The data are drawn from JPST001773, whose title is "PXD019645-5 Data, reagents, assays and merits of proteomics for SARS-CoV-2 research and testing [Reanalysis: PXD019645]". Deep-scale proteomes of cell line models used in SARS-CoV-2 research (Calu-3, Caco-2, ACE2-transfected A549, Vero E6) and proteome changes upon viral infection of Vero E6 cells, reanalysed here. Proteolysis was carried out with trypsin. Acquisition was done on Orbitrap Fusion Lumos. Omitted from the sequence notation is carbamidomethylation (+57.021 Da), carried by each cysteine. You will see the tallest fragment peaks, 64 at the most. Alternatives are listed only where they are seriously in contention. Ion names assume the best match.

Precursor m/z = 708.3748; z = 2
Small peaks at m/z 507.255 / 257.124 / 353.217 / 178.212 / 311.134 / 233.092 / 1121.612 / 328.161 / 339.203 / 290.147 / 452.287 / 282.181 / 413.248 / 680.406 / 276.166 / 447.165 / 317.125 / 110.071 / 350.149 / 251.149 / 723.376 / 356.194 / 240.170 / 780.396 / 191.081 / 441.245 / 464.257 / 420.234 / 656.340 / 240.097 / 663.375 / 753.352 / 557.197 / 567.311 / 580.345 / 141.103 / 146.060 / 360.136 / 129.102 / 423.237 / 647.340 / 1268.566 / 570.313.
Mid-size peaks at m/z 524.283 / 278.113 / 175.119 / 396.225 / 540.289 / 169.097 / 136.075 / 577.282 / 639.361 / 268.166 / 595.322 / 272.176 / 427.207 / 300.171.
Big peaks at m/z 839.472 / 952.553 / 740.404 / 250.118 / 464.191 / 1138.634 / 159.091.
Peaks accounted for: 839.472 [y7]; 952.553 [y8]; 740.404 [y6]; 250.118 [a2]; 464.191 [b3]; 1138.634 [y9]; 159.091 [immonium W]; 278.113 [b2]; 175.119 [y1]; 540.289 [y4]; 136.075 [immonium Y]; 577.282 [b4]; 639.361 [y5]; 272.176 [internal WL-CO]; 427.207 [y3]; 300.171 [internal WL]; 1121.612 [y9-NH3]; 290.147 [y2]; 447.165 [b3-NH3]; 110.071 [immonium H]; 350.149 [internal YW]; 251.149 [internal LH]; 723.376 [y6-NH3]
Plausible peptides:
1. NYWLVTVLHDR (99%)
Elemental formula: C66H98N18O17
Calculated mass: 1414.7357 Da
Precursor mass error: -0.5 ppm
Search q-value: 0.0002
Neutral mass: 1414.735 Da